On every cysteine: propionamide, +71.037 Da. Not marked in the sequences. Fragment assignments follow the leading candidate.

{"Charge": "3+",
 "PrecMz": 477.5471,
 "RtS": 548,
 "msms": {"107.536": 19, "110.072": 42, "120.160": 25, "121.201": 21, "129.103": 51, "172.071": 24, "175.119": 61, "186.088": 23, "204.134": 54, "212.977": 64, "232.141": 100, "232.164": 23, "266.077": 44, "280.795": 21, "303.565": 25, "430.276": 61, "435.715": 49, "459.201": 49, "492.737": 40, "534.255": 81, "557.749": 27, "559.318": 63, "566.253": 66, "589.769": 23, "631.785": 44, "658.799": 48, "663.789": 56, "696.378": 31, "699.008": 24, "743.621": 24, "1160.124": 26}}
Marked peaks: y(1) 175.119, y(4) 430.276, y(5) 559.318, y(6) 696.378, y(7)++ 435.715, y(8)++ 492.737, y(9)++ 566.253, y(11)++ 658.799, b(2) 172.071, y(9)-CH4SO++ 534.255, H immonium 110.072
Leading candidate: NGQM(+15.99)NCHEGVVR [99%]
Bond coverage: 9 of 11
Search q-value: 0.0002
Source protein: Ribonuclease 4 (RNASE4, P15467)
Location: 94-105
Protein's organism: Bos taurus
Neutral mass: 1429.619 Da
Order not shown by the fragments: G9-V11

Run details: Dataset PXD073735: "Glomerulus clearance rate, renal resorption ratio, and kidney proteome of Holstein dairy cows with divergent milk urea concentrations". Taxon: Bos taurus. The proteins had been digested by trypsin. MS instrument: Q Exactive HF.